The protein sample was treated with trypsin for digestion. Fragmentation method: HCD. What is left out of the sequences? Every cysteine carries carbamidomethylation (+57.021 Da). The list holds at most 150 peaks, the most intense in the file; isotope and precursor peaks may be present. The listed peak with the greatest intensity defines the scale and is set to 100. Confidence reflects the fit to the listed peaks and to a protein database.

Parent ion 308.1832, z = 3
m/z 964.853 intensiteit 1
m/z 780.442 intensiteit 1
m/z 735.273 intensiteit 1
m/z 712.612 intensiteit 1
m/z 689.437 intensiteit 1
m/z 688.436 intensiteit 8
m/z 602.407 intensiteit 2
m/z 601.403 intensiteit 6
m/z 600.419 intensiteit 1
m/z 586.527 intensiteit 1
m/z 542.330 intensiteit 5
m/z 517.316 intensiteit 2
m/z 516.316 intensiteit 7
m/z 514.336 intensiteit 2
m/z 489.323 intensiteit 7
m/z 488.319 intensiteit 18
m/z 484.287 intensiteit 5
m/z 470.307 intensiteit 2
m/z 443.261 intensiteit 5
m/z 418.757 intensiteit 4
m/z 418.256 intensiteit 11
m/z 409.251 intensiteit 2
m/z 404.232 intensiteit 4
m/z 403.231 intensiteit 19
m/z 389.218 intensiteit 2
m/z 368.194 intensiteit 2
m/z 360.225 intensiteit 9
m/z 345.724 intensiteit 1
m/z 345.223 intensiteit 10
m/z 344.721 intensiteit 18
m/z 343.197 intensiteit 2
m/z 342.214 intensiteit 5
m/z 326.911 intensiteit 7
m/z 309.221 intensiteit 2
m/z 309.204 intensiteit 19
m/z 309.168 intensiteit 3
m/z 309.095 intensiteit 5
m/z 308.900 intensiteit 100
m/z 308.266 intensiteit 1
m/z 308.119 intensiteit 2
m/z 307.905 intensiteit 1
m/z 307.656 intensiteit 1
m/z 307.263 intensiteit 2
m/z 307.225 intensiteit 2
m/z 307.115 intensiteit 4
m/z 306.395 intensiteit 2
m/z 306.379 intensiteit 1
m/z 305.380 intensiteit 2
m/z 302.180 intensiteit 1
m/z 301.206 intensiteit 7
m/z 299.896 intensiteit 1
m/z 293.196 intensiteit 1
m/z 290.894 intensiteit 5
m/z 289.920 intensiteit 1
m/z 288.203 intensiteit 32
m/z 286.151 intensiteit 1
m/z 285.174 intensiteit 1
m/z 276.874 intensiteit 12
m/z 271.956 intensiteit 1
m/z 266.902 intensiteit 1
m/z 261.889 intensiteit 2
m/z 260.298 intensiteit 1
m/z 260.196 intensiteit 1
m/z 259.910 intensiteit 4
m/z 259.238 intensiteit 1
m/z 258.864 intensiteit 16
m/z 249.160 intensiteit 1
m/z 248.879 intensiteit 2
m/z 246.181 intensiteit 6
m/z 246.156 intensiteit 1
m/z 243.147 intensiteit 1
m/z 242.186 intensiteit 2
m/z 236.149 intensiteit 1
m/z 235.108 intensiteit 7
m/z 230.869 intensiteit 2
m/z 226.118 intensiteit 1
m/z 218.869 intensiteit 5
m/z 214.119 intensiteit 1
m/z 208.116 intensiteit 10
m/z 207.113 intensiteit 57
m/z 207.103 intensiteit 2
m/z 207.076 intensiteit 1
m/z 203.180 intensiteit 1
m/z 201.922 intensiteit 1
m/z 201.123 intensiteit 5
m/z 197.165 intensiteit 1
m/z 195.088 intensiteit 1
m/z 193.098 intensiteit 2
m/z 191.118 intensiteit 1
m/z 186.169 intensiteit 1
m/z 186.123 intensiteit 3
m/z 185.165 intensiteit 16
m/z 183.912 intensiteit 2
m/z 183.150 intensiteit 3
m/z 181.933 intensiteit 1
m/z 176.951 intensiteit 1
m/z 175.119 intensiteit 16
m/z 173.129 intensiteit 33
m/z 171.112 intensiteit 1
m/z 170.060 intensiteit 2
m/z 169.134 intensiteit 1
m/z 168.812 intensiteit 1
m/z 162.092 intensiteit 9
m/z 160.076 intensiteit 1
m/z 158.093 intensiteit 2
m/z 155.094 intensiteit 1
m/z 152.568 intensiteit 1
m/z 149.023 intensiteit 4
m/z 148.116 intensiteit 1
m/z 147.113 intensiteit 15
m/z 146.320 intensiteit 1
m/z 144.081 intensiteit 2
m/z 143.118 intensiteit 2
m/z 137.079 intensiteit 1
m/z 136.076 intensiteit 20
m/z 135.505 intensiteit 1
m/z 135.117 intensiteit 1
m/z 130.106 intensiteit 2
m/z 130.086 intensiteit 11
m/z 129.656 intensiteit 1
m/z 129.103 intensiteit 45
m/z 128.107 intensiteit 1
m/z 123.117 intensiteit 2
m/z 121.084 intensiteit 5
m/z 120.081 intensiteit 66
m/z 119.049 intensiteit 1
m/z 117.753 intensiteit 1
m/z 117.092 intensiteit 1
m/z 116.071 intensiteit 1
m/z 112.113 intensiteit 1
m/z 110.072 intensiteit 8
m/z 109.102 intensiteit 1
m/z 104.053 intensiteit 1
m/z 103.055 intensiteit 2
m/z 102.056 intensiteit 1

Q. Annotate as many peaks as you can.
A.
ion	m/z
y1 +K	147.113
y2 +V	246.181
y3 +N	360.225
y4 +K	488.319
y5 +L	601.403
y5²⁺	301.206
y6 +S	688.436
y6²⁺	344.721
y7²⁺ +F	418.256
b2 +SF	235.108
y1-H2O	129.103
y1-NH3	130.086
y3-H2O	342.214
y3-NH3	343.197
y4-H2O	470.307
y4-NH3²⁺	236.149
y7-H2O²⁺	409.251
a2	207.113
precursor-H2O³⁺	302.180
int. SL-CO	173.129
int. NV-CO	186.123
int. SL	201.123
int. NV	214.119
int. LK	242.186
int. KN	243.147
int. SLKN	443.261
F immonium	120.081
F immonium 13C	121.084
y1-H2O 13C	130.106
y1 13C	148.116
a2 13C	208.116
y6²⁺ 13C	345.223
y6²⁺ 13C2	345.724
y7²⁺ 13C	418.757
y4 13C	489.323
y5 13C	602.407
y6 13C	689.437

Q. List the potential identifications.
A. SFSLKNVK - 99%

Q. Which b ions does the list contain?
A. b2.

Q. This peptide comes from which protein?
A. ATP-dependent RNA helicase DDX39A (DDX39A, O00148), residues 183 to 190.

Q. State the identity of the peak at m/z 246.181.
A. The ion observed at m/z 246.181 is y2. It represents the last 2 residues (VK), charge 1+.